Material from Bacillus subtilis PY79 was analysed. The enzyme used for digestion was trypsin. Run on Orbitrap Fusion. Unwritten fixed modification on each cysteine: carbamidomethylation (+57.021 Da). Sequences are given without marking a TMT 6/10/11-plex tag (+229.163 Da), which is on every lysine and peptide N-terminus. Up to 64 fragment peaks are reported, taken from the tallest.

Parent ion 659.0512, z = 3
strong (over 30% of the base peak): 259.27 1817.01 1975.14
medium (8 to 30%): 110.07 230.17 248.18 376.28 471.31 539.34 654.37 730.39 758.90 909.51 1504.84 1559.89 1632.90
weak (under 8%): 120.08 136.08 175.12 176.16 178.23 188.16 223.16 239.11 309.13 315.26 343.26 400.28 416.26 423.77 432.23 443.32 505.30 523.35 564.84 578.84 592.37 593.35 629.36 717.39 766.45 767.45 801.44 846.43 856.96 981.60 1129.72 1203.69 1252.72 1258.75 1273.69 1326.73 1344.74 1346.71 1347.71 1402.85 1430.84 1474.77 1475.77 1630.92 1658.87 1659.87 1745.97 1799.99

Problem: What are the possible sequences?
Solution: LGAPGFKETAEALGR
P(correct): 0.99

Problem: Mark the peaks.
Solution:
120.08 immonium F
175.12 y1
230.17 intact tag
315.26 a1
343.26 b1
400.28 b2
416.26 y4
443.32 a3
471.31 b3
717.39 y7
846.43 y8
1129.72 b7
1203.69 y9
1258.75 b8
1402.85 a10
1430.84 b10
1504.84 y12
1559.89 b11
1630.92 b12
1632.90 y14
1975.14 precursor

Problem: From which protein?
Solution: Glycine--tRNA ligase beta subunit (glyS, P54381), residues 562 to 576.

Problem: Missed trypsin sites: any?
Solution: 1, C-terminal to K7.